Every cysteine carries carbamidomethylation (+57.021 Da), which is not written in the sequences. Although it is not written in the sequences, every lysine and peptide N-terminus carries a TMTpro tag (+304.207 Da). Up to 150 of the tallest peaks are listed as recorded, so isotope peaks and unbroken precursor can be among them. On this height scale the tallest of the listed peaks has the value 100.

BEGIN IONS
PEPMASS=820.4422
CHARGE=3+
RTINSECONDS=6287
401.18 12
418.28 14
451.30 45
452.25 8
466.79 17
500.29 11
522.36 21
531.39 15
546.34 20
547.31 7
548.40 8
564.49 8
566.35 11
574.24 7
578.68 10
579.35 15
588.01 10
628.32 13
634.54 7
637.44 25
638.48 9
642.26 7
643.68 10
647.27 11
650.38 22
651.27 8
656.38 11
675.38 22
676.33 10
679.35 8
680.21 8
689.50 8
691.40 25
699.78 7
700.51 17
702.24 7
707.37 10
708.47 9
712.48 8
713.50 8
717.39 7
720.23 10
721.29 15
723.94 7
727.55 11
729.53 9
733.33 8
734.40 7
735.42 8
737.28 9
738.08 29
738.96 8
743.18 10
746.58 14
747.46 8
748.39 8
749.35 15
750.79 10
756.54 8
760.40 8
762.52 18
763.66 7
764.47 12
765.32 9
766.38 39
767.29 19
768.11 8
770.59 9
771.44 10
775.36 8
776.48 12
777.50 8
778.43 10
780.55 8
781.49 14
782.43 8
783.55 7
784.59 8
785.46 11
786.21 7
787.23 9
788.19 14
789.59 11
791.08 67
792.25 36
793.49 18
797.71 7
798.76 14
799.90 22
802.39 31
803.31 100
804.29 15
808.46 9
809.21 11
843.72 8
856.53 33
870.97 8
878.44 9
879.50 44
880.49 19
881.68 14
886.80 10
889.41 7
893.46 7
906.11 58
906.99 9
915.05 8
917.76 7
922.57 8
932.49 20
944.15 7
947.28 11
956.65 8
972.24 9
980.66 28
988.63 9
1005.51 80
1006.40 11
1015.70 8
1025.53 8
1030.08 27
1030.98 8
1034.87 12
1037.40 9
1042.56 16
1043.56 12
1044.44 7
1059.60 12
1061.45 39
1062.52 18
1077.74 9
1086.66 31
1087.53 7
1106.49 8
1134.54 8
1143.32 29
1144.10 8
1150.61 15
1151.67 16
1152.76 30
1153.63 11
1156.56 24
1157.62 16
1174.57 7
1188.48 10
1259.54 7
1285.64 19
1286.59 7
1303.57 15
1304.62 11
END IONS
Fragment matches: y3 +LLR 401.18 | y4 +V 500.29 | y5 +H 637.44 | y6 +E 766.38 | y7 +I 879.50 | y8 +Y 1042.56 | y10 +EN 1285.64 | y12++ +EL 764.47 | b1 +L 418.28 | b2 +Q 546.34 | b3 +E 675.38 | b4 +Q 803.31 | b5 +E 932.49 | b6 +E 1061.45 | b7 +L 1174.57 | b8 +E 1303.57 | b10++ +NY 791.08 | b13++ +IEH 980.66 | b14++ +V 1030.08 | b15++ +L 1086.66 | b16++ +L 1143.32 | y6-H2O 748.39 | y6-NH3 749.35 | y8-NH3 1025.53 | a4 775.36 | y9 or b7-H2O 1156.56 | b2 iso1 547.31 | y5 iso1 638.48 | b3 iso1 676.33 | y6 iso1 767.29 | b4 iso1 804.29 | y7 iso1 880.49 | y8 iso1 1043.56 | b6 iso1 1062.52 | b8 iso1 1304.62
Best match: LQEQEELENYIEHVLLR (confidence 99%)
Modified residues: only the fixed ones | Formula: C103[13C]7H176N26[15N]2O35 | Precursor mass error: +0.8 ppm | Protein match: Neurosecretory protein VGF (VGF, O15240) | Position in protein: 597-613 | Taxon: Homo sapiens | Order taken from the database: none

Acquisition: In terms of species, the sample is from Homo sapiens. Conditions of this sample: material: retina (macular punch inferior to fovea); mixed in multiplex: post-mortem interval 12 h and 18 h, 7 donors; fraction: high pH fraction 24% acetonitrile. Proteolysis: trypsin. Instrument and fragmentation method: Orbitrap Eclipse, CID. Fragment masses are of low resolution, good to about 0.5 m/z.